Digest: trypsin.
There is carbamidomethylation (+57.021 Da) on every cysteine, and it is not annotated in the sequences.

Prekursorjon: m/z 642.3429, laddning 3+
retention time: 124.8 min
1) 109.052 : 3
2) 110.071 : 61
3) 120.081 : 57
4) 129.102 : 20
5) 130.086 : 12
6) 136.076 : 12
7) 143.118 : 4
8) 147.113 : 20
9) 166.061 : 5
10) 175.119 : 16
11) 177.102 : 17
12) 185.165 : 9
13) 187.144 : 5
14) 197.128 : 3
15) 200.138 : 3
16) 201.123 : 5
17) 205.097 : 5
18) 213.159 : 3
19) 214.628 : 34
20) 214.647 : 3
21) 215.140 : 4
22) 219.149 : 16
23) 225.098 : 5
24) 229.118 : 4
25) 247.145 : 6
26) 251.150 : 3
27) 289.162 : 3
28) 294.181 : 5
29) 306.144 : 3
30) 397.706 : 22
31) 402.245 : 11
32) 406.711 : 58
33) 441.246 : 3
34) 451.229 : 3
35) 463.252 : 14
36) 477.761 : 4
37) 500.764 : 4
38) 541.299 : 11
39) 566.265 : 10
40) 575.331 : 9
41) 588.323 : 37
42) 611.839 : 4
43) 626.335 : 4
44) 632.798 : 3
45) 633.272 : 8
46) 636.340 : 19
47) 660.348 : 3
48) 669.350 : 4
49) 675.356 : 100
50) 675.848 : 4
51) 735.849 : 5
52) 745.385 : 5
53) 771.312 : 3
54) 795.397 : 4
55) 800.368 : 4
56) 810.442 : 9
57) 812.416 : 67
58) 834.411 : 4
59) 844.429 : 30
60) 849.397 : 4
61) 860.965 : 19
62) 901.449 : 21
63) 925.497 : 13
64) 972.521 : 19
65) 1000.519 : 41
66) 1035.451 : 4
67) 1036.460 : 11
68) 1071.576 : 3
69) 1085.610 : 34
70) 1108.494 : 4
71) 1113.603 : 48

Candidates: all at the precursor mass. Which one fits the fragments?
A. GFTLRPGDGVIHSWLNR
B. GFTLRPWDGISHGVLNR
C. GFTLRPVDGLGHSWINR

Choose A, GFTLRPGDGVIHSWLNR. Matches among the b and y ions: 23 for A, 9 for B and 15 for C.

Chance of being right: 0.99
Assignments:
675.356	y5
812.416	y6
110.071	immonium H
406.711	y6^2+
120.081	immonium F
1113.603	b11
1000.519	b10
588.323	y4
1085.610	a11
844.429	b8
397.706	y6-H2O^2+
901.449	b9
972.521	a10
860.965	y15^2+
636.340	precursor-H2O^3+
177.102	a2
175.119	y1
463.252	y7^2+
925.497	y7
541.299	y9^2+
402.245	y3
185.165	int. VI-CO
575.331	b5
810.442	y14^2+
225.098	int. HS
187.144	int. TL-CO
745.385	y13-NH3^2+
205.097	b2
669.350	b13^2+
500.764	b10^2+
215.140	int. TL
675.848	y12^2+
213.159	int. VI
660.348	b13-H2O^2+
289.162	y2
306.144	b3
451.229	b9^2+
197.128	int. TL-H2O
251.150	int. IH